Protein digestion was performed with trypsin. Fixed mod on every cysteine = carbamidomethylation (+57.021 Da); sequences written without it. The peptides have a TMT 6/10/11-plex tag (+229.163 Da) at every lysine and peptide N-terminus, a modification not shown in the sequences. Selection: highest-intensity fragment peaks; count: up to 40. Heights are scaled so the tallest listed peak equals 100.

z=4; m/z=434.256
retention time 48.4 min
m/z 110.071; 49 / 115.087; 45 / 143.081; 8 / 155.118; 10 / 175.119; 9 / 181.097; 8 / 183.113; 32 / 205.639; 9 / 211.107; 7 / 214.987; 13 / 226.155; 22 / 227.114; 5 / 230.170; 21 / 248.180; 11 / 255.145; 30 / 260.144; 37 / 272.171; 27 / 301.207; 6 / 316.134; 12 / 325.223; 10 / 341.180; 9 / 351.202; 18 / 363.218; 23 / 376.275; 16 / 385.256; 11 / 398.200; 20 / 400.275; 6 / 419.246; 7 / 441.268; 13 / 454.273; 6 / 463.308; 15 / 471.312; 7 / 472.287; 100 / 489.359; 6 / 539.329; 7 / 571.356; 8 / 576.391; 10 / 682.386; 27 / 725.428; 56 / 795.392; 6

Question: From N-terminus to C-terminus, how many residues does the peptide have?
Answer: 12 residues in total.

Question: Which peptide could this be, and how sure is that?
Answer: AHGGENIHIISK
Certainty: high
Could also be: none in contention

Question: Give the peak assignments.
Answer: {"imm(H)": 110.071, "tag ion": 230.170, "b1": 301.207, "b5^2": 341.180, "y1": 376.275, "b6^2": 398.200, "y2": 463.308, "y3": 576.391, "b6": 795.392}

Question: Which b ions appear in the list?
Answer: b1, b5 and b6.

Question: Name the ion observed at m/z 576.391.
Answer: The ion y3 gives the peak at m/z 576.391; it corresponds to the last 3 residues (ISK), charge 1+.

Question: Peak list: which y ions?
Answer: y1, y2 and y3.